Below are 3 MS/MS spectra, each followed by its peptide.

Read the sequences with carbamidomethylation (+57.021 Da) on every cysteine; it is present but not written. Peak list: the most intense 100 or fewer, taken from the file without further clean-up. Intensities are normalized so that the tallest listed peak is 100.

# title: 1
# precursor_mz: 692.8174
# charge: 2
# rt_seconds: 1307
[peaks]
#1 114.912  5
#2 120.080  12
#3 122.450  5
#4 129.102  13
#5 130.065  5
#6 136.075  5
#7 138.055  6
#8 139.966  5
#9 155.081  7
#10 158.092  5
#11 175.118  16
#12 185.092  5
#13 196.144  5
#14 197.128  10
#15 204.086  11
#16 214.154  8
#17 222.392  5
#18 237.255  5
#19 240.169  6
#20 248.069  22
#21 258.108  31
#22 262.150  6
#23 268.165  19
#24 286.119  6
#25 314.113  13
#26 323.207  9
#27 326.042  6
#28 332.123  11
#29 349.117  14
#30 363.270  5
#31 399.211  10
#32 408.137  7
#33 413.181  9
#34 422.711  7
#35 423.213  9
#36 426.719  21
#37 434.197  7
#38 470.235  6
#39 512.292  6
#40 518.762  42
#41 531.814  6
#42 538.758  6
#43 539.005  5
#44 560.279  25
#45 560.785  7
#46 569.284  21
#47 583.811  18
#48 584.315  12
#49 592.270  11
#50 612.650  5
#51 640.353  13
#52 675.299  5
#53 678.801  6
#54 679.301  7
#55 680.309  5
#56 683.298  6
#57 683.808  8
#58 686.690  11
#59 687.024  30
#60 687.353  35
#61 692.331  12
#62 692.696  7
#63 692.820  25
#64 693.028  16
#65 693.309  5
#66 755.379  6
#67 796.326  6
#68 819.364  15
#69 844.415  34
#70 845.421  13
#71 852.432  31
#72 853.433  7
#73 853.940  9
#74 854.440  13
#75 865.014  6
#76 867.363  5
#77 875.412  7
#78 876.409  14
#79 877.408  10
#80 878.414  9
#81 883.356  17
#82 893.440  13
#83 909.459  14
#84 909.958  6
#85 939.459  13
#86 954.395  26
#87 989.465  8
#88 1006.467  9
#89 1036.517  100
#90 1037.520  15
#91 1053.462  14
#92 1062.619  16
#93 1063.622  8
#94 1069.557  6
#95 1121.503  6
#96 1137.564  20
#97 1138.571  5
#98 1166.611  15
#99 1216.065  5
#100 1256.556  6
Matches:
1) SCTPSPDQISHR, secure, 99%
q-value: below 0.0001; Protein: Zinc finger CCCH-type antiviral protein 1 (ZC3HAV1, Q7Z2W4); Position in protein: 271-282; Protein's organism: Homo sapiens
Peak identities:
y1-NH3	158.092
y1	175.118
b2	248.069
b3	349.117
y3	399.211
y7++	426.719
y8++	470.235
y4	512.292
y9++	518.762
y10-H2O++	560.279
y10-H2O++ isotope	560.785
y10++	569.284
y5	640.353
p-H2O++	683.808
p++	692.820
y6	755.379
y7	852.432
y7 isotope	853.433
y8	939.459
y9	1036.517
y9 isotope	1037.520
y10	1137.564
y10 isotope	1138.571

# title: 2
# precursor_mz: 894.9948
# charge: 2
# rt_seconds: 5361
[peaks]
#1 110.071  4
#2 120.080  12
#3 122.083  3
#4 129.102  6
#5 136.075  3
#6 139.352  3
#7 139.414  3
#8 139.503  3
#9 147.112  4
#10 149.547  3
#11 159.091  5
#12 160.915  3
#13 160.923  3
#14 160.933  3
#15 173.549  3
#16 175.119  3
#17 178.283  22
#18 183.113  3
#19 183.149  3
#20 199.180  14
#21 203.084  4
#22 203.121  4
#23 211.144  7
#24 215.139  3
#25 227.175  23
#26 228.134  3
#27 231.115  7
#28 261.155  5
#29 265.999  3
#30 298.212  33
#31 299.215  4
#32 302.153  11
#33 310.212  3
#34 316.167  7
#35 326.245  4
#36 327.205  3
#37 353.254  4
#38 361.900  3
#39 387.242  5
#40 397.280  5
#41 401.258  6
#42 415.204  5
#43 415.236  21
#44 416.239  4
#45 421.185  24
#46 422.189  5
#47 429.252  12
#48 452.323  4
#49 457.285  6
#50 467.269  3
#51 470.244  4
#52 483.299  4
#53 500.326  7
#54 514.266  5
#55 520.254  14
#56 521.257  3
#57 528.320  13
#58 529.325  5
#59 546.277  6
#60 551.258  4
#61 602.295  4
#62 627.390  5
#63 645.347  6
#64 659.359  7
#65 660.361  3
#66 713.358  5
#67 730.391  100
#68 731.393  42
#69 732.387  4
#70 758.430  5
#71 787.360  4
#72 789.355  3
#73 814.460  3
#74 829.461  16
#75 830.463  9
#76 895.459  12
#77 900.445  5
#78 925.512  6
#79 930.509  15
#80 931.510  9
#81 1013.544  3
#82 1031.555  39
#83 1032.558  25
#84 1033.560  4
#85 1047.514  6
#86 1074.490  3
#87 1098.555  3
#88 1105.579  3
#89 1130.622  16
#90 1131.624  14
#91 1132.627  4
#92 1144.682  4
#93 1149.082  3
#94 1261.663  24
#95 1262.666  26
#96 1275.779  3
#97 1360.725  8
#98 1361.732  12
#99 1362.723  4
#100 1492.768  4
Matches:
1) LLAMVMVTTVPLVCNK, secure, 99%
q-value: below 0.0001; Protein: Nucleolar pre-ribosomal-associated protein 1 (URB1, O60287); Position in protein: 422-437; Protein's organism: Homo sapiens
Peak identities:
y1-H2O	129.102
y1	147.112
PL-CO internal	183.149
a2	199.180
AM internal	203.084
MV-CO internal	203.121
PL internal	211.144
b2	227.175
MV internal	231.115
y2	261.155
b3	298.212
b3 isotope	299.215
AMV internal	302.153
VPL internal	310.212
LAM internal	316.167
a4	401.258
LAMV internal	415.236
LAMV internal isotope	416.239
y3	421.185
y3 isotope	422.189
b4	429.252
PLVC internal	470.244
a5	500.326
y4	520.254
y4 isotope	521.257
b5	528.320
b5 isotope	529.325
b6	659.359
b6 isotope	660.361
y6-NH3	713.358
y6	730.391
y6 isotope	731.393
b7	758.430
y7	829.461
y7 isotope	830.463
y8	930.509
y8 isotope	931.510
y9-H2O	1013.544
y9	1031.555
y9 isotope	1032.558
y9 2nd isotope	1033.560
y10	1130.622
y10 isotope	1131.624
y10 2nd isotope	1132.627
y11	1261.663
y11 isotope	1262.666
y12	1360.725
y12 isotope	1361.732

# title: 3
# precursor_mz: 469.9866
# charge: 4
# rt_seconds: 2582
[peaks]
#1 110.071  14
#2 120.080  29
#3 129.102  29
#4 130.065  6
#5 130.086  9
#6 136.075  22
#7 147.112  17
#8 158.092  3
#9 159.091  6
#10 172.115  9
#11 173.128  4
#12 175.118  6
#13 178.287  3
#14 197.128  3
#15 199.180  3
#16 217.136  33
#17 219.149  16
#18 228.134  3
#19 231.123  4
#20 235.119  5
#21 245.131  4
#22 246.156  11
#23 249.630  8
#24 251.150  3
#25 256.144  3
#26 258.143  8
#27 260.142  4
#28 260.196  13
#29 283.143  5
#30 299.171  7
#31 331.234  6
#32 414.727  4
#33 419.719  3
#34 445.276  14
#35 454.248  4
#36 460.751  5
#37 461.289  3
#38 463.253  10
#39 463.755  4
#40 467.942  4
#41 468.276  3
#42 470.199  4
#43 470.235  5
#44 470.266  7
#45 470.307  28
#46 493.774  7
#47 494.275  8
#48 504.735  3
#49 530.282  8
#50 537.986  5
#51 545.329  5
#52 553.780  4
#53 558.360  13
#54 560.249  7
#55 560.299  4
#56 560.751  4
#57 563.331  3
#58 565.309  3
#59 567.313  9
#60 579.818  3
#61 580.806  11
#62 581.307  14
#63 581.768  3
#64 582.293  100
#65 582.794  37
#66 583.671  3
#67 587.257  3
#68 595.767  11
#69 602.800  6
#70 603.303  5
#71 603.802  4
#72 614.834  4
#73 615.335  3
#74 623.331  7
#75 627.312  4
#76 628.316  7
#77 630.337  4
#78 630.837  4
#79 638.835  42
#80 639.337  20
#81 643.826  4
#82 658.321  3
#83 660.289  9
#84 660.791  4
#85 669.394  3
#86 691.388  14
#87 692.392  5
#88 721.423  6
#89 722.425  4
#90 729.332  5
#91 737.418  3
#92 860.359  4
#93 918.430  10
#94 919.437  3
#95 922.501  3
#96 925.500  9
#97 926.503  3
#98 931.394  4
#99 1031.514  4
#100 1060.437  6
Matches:
1) MKEEMDRAQAELNALK, secure, 99%
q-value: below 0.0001; Protein: Tumor susceptibility gene 101 protein (TSG101, Q99816); Position in protein: 242-257; Protein's organism: Homo sapiens
Peak identities:
y1-H2O	129.102
y1-NH3	130.086
y1	147.112
b2	260.142
y2	260.196
y3	331.234
y4	445.276
y5	558.360
b9++	560.249
b9++ isotope	560.751
b10-NH3++	587.257
b10++	595.767
y11++	614.834
y11++ isotope	615.335
b11++	660.289
b11++ isotope	660.791
y6-H2O	669.394

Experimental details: Sample source (organism): Homo sapiens. Conditions of this sample: strain: U2OS; material: cells; genotype: overexpression of TMEM55B-GFP; extract: GFP immunoprecipitation, gel bands. The digestion used trypsin. Instrument used: Orbitrap Fusion Lumos. Fragmentation used: HCD.